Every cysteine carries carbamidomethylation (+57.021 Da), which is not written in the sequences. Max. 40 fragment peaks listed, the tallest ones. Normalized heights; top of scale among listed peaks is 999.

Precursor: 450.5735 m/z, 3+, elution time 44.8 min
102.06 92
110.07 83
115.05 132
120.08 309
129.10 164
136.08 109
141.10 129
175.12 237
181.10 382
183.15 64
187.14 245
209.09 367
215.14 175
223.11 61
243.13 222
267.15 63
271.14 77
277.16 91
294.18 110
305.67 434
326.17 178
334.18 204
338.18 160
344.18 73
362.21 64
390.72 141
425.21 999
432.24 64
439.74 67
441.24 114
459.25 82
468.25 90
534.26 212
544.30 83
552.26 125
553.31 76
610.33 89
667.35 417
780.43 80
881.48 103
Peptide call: EPLETLK(+114.04)SYR (high, 99%)
Modified residues: a diglycine remnant of ubiquitin on K7; Formula: C59H96N16O20; Monoisotopic mass: 1348.6987 Da; Order not fixed by the main ion series: E1-E4
Assignments: 102.06 -> a1, 136.08 -> Imm-Y, 175.12 -> y1, 187.14 -> int TL-CO, 209.09 -> b2-H2O, 215.14 -> int TL, 243.13 -> int LE, 326.17 -> int LET-H2O, 334.18 -> y4^2+, 338.18 -> y2, 344.18 -> int LET, 390.72 -> y5^2+, 425.21 -> y3, 432.24 -> y6-H2O^2+, 441.24 -> y6^2+, 552.26 -> b5-H2O, 667.35 -> y4, 780.43 -> y5, 881.48 -> y6

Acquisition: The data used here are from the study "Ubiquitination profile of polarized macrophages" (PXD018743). The sample material stems from Mus musculus. Conditions of this sample: material: macrophages; treatment: lipopolysaccharide; extract: K-ε-GG ubiquitin remnant peptide enrichment. The sample was digested using trypsin. Tandem mass spectra were obtained on Q Exactive by means of HCD fragmentation.